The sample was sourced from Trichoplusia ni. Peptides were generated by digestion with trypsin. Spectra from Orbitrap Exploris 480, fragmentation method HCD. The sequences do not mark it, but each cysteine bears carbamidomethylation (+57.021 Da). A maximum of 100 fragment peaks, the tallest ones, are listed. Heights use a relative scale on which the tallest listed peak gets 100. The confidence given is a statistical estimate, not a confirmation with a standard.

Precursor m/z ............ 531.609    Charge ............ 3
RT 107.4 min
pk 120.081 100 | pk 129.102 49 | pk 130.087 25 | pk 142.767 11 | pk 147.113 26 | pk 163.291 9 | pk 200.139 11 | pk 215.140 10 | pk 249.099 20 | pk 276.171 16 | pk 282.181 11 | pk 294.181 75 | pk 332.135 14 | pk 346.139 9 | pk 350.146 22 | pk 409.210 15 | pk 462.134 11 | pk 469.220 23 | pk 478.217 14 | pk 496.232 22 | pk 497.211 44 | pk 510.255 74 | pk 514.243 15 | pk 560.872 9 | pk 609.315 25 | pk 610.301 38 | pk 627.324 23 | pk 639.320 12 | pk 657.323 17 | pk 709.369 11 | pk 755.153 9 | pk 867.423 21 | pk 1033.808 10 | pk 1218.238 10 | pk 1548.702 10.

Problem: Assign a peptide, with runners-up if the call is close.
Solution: {"[-17.0265]-QHTFLVNLFTDFK": 0.99}

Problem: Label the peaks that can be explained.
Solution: 147.113 [y1+ +K]; 294.181 [y2+ +F]; 409.210 [y3+ +D]; 510.255 [y4+ +T]; 657.323 [y5+ +F]; 249.099 [b2+ +[-17.0265]-QH]; 350.146 [b3+ +T]; 497.211 [b4+ +F]; 610.301 [b5+ +L]; 709.369 [b6+ +V]; 129.102 [y1-H2O+]; 130.087 [y1-NH3+]; 276.171 [y2-H2O+]; 639.320 [y5-H2O+]; 867.423 [y7-NH3+]; 332.135 [b3-H2O+]; 469.220 [a4+]; 120.081 [F immonium]

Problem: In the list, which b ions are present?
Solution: b2, b3, b4, b5 and b6.

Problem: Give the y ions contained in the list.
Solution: y1, y2, y3, y4 and y5.

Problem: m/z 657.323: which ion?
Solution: m/z 657.323 is y5+: the last 5 residues (FTDFK), charge 1+.